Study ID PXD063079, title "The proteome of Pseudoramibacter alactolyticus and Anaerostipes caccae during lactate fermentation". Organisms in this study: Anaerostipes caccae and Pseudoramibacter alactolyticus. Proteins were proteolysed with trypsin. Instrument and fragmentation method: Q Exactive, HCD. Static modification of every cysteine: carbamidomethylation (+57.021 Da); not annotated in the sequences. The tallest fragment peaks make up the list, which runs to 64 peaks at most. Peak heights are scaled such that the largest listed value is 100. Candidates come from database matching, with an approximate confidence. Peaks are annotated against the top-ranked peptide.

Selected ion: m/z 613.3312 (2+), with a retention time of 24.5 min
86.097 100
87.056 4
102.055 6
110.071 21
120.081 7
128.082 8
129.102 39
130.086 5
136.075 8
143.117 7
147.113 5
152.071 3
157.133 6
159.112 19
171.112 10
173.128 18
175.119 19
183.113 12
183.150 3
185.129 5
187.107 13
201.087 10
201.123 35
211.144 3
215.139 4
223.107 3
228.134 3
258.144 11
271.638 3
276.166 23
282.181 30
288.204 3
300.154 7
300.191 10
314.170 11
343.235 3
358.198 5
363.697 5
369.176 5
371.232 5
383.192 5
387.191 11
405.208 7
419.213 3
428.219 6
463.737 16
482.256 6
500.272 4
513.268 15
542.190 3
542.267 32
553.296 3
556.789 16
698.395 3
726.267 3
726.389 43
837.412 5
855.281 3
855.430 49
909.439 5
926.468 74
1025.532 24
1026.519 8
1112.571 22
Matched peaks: y1+ = 175.119 | y2+ = 276.166 | y3+ = 405.208 | y4+ = 542.267 | y6+ = 726.389 | y6++ = 363.697 | y7+ = 855.430 | y7++ = 428.219 | y8+ = 926.468 | y8++ = 463.737 | y9+ = 1025.532 | y9++ = 513.268 | y10+ = 1112.571 | y10++ = 556.789 | b2+ = 201.123 | b3+ = 300.191 | b4+ = 371.232 | b5+ = 500.272 | y7-H2O+ = 837.412 | y7-H2O++ = 419.213 | y8-NH3+ = 909.439 | b2-H2O+ = 183.113 | b3-H2O+ = 282.181 | b5-H2O+ = 482.256 | a2+ = 173.128 | a4+ = 343.235 | VA-CO internal = 143.117 | LA-CO internal = 157.133 | SV-CO internal = 159.112 | VA internal = 171.112 | LA internal = 185.129 | SV internal = 187.107 | AE internal = 201.087 | SVA internal = 258.144 | VAE internal = 300.154 | AEL internal = 314.170 | imm. L/I = 86.097 | imm. E = 102.055 | imm. H = 110.071
Peptide: ISVAELAHETR, probability 99%
Modifications: none | Molecular formula: C52H88N16O18 | Calculated mass: 1224.6463 Da | Share of listed intensity explained: 83% | Backbone bonds with an ion: 9 of 10 | Source protein: Rubredoxin (HMP0721_2223, E6MJN8) | Protein positions: 132-142 | Species: Pseudoramibacter alactolyticus | Measured neutral mass: 1224.648 Da | Residues the ladder does not order: L6-A7